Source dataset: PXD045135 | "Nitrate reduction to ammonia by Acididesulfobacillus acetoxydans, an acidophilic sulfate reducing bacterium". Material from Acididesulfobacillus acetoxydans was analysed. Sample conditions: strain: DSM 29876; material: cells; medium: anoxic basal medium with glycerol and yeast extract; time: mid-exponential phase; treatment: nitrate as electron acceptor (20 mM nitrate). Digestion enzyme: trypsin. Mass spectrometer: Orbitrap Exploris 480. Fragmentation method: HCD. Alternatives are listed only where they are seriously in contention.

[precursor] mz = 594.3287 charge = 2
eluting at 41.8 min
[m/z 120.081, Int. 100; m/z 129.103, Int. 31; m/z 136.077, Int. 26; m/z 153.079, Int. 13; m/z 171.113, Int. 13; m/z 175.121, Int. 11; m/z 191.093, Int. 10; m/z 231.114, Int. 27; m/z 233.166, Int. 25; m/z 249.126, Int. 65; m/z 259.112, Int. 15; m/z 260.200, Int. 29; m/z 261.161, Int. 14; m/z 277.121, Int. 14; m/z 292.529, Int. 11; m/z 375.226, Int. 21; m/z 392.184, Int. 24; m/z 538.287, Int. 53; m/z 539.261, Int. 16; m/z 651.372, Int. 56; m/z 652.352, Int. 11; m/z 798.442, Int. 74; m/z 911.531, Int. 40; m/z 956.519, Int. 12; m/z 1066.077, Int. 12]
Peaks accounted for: 260.20 y2 +IK, 375.23 y3 +D, 538.29 y4 +Y, 651.37 y5 +L, 798.44 y6 +F, 911.53 y7 +L, 277.12 b2 +EF, 129.10 y1-H2O, 259.11 b2-H2O, 249.13 a2, 233.17 int FL-CO, 261.16 int FL, 392.18 int LYD, 120.08 imm. F, 136.08 imm. Y
Top hit: EFLFLYDIK
Confidence: 90%
Elemental formula: C60H86N10O15; Calculated monoisotopic mass: 1186.6274 Da; Bond coverage: 6 of 8; From protein: CRISPR-associated protein Csh2 (DEACI_0126, A0A8S0XCT7); Location: 13-21; Neutral mass: 1186.643 Da; Order not shown by the fragments: E1-F2, I8-K9